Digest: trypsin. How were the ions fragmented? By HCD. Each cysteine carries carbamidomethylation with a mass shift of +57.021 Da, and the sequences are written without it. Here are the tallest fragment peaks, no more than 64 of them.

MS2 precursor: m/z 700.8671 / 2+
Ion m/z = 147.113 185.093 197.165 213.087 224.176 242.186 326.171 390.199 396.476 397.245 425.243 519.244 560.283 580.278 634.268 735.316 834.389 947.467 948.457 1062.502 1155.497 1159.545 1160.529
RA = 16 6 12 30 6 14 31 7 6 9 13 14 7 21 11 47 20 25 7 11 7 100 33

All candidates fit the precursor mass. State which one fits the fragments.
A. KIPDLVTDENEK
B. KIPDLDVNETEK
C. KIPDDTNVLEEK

Answer: A
The counts of b and y ions that match are 11 for A, 7 for B and 6 for C.

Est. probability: 0.99
Ion assignments:
  147.113 y1
  185.093 PD-CO internal
  213.087 PD internal
  224.176 b2-H2O
  242.186 b2
  326.171 IPD internal
  390.199 y3
  519.244 y4
  580.278 y10²⁺
  634.268 y5
  735.316 y6
  834.389 y7
  947.467 y8
  1062.502 y9
  1159.545 y10